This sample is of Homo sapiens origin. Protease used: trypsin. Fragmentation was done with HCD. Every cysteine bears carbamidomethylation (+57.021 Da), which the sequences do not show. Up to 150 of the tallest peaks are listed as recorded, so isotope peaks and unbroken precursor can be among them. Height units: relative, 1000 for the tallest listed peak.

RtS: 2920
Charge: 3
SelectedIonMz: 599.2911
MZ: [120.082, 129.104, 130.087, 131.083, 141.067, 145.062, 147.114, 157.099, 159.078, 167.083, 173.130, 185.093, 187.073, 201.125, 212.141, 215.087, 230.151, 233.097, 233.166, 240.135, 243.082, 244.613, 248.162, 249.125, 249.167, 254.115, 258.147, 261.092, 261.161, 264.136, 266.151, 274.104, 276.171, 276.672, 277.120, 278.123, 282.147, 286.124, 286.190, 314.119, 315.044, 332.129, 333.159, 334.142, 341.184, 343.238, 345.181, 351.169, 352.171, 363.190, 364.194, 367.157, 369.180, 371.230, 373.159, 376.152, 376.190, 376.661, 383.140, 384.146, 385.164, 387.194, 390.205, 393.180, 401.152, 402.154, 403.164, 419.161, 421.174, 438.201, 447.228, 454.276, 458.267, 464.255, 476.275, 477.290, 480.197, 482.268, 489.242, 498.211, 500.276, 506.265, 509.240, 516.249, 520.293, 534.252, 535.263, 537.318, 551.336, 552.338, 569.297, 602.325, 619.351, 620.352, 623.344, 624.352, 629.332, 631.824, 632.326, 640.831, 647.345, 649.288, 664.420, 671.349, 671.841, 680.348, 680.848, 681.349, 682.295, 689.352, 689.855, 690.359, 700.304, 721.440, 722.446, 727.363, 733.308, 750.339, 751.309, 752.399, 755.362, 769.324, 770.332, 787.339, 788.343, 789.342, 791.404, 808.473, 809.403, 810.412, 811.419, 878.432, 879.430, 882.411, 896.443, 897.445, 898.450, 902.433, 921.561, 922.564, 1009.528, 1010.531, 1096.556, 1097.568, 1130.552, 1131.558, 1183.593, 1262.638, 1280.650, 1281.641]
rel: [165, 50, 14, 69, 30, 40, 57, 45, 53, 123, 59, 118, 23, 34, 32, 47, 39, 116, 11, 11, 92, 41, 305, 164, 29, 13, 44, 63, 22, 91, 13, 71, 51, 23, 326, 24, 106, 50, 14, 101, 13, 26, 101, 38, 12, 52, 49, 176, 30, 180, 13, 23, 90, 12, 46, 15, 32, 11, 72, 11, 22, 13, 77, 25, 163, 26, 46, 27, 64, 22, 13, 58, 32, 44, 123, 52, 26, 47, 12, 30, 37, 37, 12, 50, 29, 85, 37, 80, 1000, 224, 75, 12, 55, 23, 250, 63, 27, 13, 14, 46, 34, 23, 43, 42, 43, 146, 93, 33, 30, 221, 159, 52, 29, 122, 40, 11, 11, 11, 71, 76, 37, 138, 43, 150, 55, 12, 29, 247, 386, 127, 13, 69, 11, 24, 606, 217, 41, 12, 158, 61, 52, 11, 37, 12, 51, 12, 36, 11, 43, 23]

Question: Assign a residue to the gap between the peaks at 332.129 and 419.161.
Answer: The residue matching the gap of 87.032 is serine (S), residue mass 87.032.

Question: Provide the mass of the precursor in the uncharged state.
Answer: Using (m/z − 1.00728) × 3, the mass is 1794.851 Da.

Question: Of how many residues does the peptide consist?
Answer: Residues: 17.

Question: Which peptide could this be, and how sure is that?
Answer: EMASPPSSLSGEFLDTK, 0.99

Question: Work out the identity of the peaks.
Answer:
147.114 → y1
248.162 → y2
363.190 → y3
476.275 → y4
623.344 → y5
809.403 → y7
896.443 → y8
1009.528 → y9
1096.556 → y10
1183.593 → y11
1280.650 → y12
640.831 → y12++
689.352 → y13++
261.092 → b2
332.129 → b3
419.161 → b4
700.304 → b7
787.339 → b8
129.104 → y1-H2O
130.087 → y1-NH3
230.151 → y2-H2O
345.181 → y3-H2O
458.267 → y4-H2O
791.404 → y7-H2O
878.432 → y8-H2O
1262.638 → y12-H2O
631.824 → y12-H2O++
680.348 → y13-H2O++
243.082 → b2-H2O
314.119 → b3-H2O
401.152 → b4-H2O
498.211 → b5-H2O
682.295 → b7-H2O
769.324 → b8-H2O
882.411 → b9-H2O
233.097 → a2
131.083 → int(AS-CO)
141.067 → int(AS-H2O)
145.062 → int(SG)
157.099 → int(SP-CO)
159.078 → int(AS)
167.083 → int(SP-H2O)
173.130 → int(SL-CO)
185.093 → int(SP)
187.073 → int(GE)
201.125 → int(SL)
233.166 → int(FL-CO)
240.135 → int(LSG-H2O)
249.125 → int(EF-CO)
258.147 → int(LSG)
261.161 → int(FL)
264.136 → int(SPP-H2O)
274.104 → int(SGE)
277.120 → int(EF)
282.147 → int(SPP)
334.142 → int(GEF)
369.180 → int(SPPS)
376.190 → int(FLD)
387.194 → int(LSGE)
390.205 → int(EFL)
421.174 → int(SGEF)
447.228 → int(GEFL)
482.268 → int(PPSSL)
569.297 → int(PPSSLS)
120.082 → Imm-F
249.167 → y2 13C
278.123 → int(EF) 13C
364.194 → y3 13C
402.154 → b4-H2O 13C
624.352 → y5 13C
632.326 → y12-H2O++ 13C
680.848 → y13-H2O++ 13C
681.349 → y13-H2O++ 13C2
689.855 → y13++ 13C
690.359 → y13++ 13C2
770.332 → b8-H2O 13C
788.343 → b8 13C
789.342 → b8 13C2
810.412 → y7 13C
811.419 → y7 13C2
879.430 → y8-H2O 13C
897.445 → y8 13C
898.450 → y8 13C2
1010.531 → y9 13C
1097.568 → y10 13C

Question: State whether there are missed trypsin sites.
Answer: None.

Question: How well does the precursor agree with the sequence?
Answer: Taking 599.2855 as the calculated m/z, the error equals +9.4 ppm.